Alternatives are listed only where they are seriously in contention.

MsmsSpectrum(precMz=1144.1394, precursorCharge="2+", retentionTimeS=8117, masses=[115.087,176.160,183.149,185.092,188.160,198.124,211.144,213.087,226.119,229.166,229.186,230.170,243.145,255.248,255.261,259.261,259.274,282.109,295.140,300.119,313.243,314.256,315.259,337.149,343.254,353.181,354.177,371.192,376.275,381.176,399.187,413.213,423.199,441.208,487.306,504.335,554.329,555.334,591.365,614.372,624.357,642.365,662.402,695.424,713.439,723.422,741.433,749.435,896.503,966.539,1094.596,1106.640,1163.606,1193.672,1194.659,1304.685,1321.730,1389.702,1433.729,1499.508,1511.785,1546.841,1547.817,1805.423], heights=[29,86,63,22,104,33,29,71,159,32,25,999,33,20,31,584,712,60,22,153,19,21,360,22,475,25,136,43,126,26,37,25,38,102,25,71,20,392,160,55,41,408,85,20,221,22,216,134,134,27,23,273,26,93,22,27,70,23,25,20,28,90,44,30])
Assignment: (+229.16)-LPDSVPQQSPLFSASQK(+229.16) (medium)
Assigned peaks: 230.170: intact tag | 343.254: b_1 | 642.365: b_4 | 555.334: b_3 | 315.259: a_1 | 1106.640: y_8 | 713.439: a_5 | 741.433: b_5 | 591.365: y_3 | 226.119: int(PQ) | 300.119: int(PDS) | 354.177: int(PQQ) | 749.435: y_5 | 896.503: y_6 | 376.275: y_1 | 441.208: int(PQQS) | 1193.672: y_9 | 1546.841: y_12 | 662.402: y_4 | 213.087: int(PD) | 504.335: y_2 | 1321.730: y_10 | 183.149: int(PL-CO) | 282.109: int(PDS-H2O) | 614.372: a_4 | 624.357: b_4-H2O | 399.187: int(PDSV) | 198.124: int(PQ-CO) | 211.144: int(PL) | 966.539: b_7 | 487.306: y_2-NH3 | 1094.596: b_8 | 723.422: b_5-H2O | 185.092: int(SP)

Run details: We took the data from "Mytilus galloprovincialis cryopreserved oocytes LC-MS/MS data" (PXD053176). Sampled organism(s): Mytilus galloprovincialis. The sample: material: oocytes; multiplexed conditions: seawater control, DMSO 1.5 M, ethylene glycol 1.5 M, each cryoprotectant with flash freezing or monitored slow freezing; fraction: 6. The proteins were cleaved with trypsin. The mass spectrometer used for acquisition was LTQ Orbitrap Elite.